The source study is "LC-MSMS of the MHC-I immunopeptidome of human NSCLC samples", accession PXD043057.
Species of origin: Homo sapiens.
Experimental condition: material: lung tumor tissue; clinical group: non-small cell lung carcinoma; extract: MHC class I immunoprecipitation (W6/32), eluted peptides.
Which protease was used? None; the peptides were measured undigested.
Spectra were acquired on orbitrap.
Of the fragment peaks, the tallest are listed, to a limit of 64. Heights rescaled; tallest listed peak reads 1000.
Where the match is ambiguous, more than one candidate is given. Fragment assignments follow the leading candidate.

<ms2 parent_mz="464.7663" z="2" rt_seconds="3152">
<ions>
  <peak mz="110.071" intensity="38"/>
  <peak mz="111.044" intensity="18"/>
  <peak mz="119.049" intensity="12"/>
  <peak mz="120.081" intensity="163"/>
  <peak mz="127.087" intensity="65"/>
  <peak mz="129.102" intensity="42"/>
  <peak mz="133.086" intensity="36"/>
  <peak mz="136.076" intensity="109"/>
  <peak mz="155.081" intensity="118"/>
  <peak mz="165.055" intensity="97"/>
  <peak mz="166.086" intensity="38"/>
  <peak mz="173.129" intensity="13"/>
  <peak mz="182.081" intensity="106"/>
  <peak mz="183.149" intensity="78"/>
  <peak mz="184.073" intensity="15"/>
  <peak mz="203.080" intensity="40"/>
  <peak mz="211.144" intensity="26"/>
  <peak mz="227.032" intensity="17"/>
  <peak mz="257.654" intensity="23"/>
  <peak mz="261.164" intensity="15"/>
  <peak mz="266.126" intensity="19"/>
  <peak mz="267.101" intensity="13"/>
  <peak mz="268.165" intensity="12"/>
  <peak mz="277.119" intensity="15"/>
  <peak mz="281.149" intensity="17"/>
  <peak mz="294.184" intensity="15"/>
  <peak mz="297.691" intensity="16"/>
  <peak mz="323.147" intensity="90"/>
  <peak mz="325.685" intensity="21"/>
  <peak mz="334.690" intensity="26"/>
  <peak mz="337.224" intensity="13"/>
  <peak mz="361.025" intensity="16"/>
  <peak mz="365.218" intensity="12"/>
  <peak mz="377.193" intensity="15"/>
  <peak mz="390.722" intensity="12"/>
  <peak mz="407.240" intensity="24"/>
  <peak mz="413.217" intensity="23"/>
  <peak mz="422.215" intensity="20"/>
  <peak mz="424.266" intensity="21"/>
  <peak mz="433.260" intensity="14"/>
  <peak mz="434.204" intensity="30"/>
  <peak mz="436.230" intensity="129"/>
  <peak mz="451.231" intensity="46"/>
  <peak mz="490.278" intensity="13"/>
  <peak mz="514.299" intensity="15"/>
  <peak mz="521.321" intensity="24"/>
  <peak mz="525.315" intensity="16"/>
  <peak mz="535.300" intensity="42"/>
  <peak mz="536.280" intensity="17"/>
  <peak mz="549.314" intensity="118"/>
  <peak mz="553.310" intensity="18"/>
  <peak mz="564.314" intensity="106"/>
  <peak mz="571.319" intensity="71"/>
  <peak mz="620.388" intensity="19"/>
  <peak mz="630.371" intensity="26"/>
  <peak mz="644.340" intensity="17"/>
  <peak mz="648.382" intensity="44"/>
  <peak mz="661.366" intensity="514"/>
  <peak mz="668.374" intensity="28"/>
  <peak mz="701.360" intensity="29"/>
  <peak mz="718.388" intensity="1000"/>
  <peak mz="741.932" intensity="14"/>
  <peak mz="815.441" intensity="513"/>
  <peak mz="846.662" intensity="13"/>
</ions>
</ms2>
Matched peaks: immonium F at 120.081 | int(PG-CO) at 127.087 | int(PG) at 155.081 | y1+ at 166.086 | a2+ at 183.149 | b2+ at 211.144 | b3+ at 268.165 | y2-H2O+ at 277.119 | a4+ at 337.224 | b4+ at 365.218 | int(GPIR) at 424.266 | y3-NH3+ at 434.204 | y3+ at 451.231 | int(PGPIR) at 521.321 | y4+ at 564.314 | y5-NH3+ at 644.340 | y5+ at 661.366 | y6-NH3+ at 701.360 | y6+ at 718.388 | y7+ at 815.441
Top candidate: LPGPIREF
How sure: 99%
Mods: none | Calculated mass: 927.5178 Da | Mass error: +0.3 ppm | Backbone bonds with an ion: 6 of 7 | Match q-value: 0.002 | Species: Homo sapiens | Residues whose order the peaks leave open: R6-E7